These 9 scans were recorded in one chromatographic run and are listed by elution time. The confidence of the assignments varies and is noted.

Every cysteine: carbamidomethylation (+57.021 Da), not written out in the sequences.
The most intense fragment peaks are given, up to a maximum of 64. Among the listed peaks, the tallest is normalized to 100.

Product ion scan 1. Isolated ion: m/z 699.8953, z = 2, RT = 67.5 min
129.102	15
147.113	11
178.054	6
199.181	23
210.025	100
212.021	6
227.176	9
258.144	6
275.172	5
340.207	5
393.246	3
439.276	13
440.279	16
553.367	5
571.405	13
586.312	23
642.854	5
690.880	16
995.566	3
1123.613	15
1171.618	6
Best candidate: LLNQADRLAQQK picked at isotope +1
How sure: 90%
Also possible: nothing close
Modified residues: none
Intensity explained: 45%
Protein match: Chaperone protein ClpB (clpB, Q88Q71)
Precursor neutral mass: 1397.776 Da (M+1 peak)
Annotated peaks: 199.181: a2, 586.312: y10^2, 690.880: precursor-NH3^2, 1123.613: b10, 129.102: y1-H2O, 147.113: y1, 227.176: b2, 1171.618: y10, 258.144: y2-NH3, 642.854: y11^2, 275.172: y2, 995.566: b9

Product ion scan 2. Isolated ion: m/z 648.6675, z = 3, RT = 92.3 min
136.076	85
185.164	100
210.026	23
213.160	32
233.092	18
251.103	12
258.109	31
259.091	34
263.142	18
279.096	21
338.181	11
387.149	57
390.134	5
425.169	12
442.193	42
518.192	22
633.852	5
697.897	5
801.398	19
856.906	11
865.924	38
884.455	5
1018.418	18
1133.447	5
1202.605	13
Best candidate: VLEGENVDYDGKHIQVK picked at isotope +1
How sure: 60%
Also possible: nothing close
Precursor neutral mass: 1942.981 Da (M+1 peak)
Annotated peaks: 185.164: a2, 136.076: immonium Y, 865.924: y15^2, 213.160: b2, 279.096: internal-DY, 801.398: y14^2, 1202.605: y10, 251.103: internal-DY-CO, 856.906: y15-H2O^2

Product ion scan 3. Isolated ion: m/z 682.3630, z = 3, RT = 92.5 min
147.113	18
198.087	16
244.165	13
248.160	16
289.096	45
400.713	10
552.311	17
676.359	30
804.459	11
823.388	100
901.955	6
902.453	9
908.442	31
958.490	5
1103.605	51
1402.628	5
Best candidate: KLDMLKTEVADHQSSITK picked at isotope +1
How sure: 90%
Also possible: nothing close
Modified residues: none
Intensity explained: 24%
Protein match: Membrane fusion protein (MFP) family protein (PP_1797, Q88LY0)
Precursor neutral mass: 2044.067 Da (M+1 peak)
Annotated peaks: 676.359: precursor-NH3^3, 147.113: y1, 248.160: y2, 400.713: y7^2, 902.453: y16^2 M+1, 901.955: y16^2, 958.490: y17^2

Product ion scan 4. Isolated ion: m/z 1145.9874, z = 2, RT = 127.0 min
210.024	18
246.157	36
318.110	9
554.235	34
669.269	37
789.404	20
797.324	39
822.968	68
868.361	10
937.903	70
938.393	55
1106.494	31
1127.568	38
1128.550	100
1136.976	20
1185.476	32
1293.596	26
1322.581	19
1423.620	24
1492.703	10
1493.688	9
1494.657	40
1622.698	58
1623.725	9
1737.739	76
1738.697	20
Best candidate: MGEVHDGAATTDWMVQ[Deamidated]EQER
How sure: 45%
Also possible: MGEVHDGAATTDWMVQEQ[Deamidated]ER (40%)
The doubt is over which residue is modified.
Protein match: Elongation factor G 1 (fusA, Q88QN8)
Precursor neutral mass: 2289.960 Da
Annotated peaks (best match): 1737.739: y15, 937.903: y16^2, 1622.698: y14, 1494.657: y12, 797.324: b8, 669.269: b6, 554.235: b5, 1185.476: b12, 1106.494: y8, 1423.620: y11, 1136.976: precursor-H2O^2, 1322.581: y10, 868.361: b9, 318.110: b3

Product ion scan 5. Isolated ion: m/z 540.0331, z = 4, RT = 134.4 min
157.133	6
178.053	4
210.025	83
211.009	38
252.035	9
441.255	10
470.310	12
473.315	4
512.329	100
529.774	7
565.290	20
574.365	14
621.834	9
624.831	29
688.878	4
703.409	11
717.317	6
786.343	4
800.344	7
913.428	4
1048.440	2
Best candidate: AQREGEELLAGMERDPVVR picked at isotope +2
How sure: 90%
Also possible: nothing close
Modified residues: none
Intensity explained: 15%
Protein match: Ribosomal RNA small subunit methyltransferase B (rsmB, Q88RR3)
Precursor neutral mass: 2156.103 Da (M+2 peak)
Annotated peaks: 565.290: y10^2, 470.310: y4, 621.834: y11^2, 800.344: b7, 529.774: y9^2, 913.428: b8

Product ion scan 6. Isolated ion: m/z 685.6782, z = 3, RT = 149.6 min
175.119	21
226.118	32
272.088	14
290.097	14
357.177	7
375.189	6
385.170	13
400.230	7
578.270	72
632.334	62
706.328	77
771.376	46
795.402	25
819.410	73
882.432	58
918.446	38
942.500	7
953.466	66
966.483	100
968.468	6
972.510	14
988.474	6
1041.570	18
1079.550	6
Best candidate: QTKAEFPEGIASYGTDALR picked at isotope +1
How sure: 90%
Also possible: nothing close
Modified residues: none
Intensity explained: 30%
Protein match: Valine--tRNA ligase (valS, Q88P76)
Precursor neutral mass: 2054.013 Da (M+1 peak)
Annotated peaks: 953.466: y9, 632.334: y6, 882.432: y8, 795.402: y7, 175.119: y1, 988.474: b9

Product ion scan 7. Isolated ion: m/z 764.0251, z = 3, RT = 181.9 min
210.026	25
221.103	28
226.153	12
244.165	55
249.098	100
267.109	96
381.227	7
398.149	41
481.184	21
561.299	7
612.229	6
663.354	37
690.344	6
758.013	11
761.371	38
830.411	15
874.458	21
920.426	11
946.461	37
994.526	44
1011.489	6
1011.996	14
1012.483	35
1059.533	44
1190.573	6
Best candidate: EHMTMLQDLMGQLHQDHPK picked at isotope +1
How sure: 99%
Also possible: nothing close
Modified residues: none
Intensity explained: 71%
Protein match: Exported protein (PP_5382, Q88C01)
Precursor neutral mass: 2289.053 Da (M+1 peak)
Annotated peaks: 249.098: b2-H2O, 267.109: b2, 244.165: y2, 1059.533: y9, 398.149: b3, 761.371: y6, 946.461: y16^2, 874.458: y7, 481.184: b4-H2O, 830.411: y14^2, 226.153: y2-H2O, 758.013: precursor-NH3^3, 381.227: y3, 1190.573: y10, 612.229: b5-H2O

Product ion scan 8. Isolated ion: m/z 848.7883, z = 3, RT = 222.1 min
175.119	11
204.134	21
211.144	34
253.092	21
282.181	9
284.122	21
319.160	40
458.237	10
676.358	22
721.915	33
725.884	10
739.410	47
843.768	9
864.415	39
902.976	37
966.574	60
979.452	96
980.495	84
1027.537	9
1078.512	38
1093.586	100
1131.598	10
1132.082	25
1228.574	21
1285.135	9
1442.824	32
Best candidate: IPAPAAFAPSSLNNVLGEYLAKN[Deamidated]GK picked at isotope +1
How sure: 60%
Also possible: nothing close
Precursor neutral mass: 2543.343 Da (M+1 peak)
Annotated peaks: 1093.586: y10, 980.495: y9, 739.410: b8, 319.160: y3, 902.976: y17^2, 211.144: b2, 204.134: y2, 1131.598: y22^2, 458.237: internal-PAAFA, 282.181: b3

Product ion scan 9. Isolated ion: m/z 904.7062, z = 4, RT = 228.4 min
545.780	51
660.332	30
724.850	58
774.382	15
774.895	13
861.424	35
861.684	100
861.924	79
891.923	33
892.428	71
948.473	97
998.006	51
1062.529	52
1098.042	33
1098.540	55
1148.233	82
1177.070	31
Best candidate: GIPVDVHKEEGVSAAEVIMTVLHAGGKFDDNSYK picked at isotope +3
How sure: 60%
Also possible: nothing close
Precursor neutral mass: 3614.796 Da (M+3 peak)
Annotated peaks: 948.473: y17^2, 1148.233: y32^3, 892.428: y16^2 M+1, 1098.540: y20^2 M+1, 1062.529: y19^2, 998.006: y18^2, 861.424: y32^4, 891.923: y16^2, 1098.042: y20^2, 1177.070: y22^2

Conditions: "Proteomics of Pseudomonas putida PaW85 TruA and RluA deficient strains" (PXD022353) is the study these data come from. The specimen is from Pseudomonas putida KT2440. Recorded for this sample: strain: PaW85 (KT2440 isogenic); material: whole cells; genotype: rluA deletion; medium: M9 glucose + casamino acids; time: mid-log phase. Protease for the digest: trypsin. The spectra were recorded on LTQ Orbitrap XL.